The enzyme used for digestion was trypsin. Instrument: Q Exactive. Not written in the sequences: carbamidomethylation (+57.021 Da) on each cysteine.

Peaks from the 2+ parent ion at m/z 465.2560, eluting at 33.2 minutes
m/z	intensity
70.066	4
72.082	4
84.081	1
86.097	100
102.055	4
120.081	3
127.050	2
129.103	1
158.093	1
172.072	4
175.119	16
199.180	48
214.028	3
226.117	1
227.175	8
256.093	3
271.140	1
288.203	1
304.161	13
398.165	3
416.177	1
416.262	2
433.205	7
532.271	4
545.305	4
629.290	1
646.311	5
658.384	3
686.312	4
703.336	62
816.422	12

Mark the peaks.
175.119	y1 +R
304.161	y2 +E
433.205	y3 +E
532.271	y4 +V
646.311	y5 +N
703.336	y6 +G
816.422	y7 +L
227.175	b2 +LL
158.093	y1-NH3
416.177	y3-NH3
629.290	y5-NH3
686.312	y6-NH3
199.180	a2
172.072	int(GN)
271.140	int(GNV)
72.082	imm V
86.097	imm L/I
102.055	imm E

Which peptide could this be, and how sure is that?
LLGNVEER - 0.99

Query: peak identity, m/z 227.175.
The ion b2 gives the peak at m/z 227.175; it corresponds to the first 2 residues (LL), charge 1+.

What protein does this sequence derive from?
Uncharacterized protein (DPMN_025020, A0A9D4LSH6), residues 47 to 54.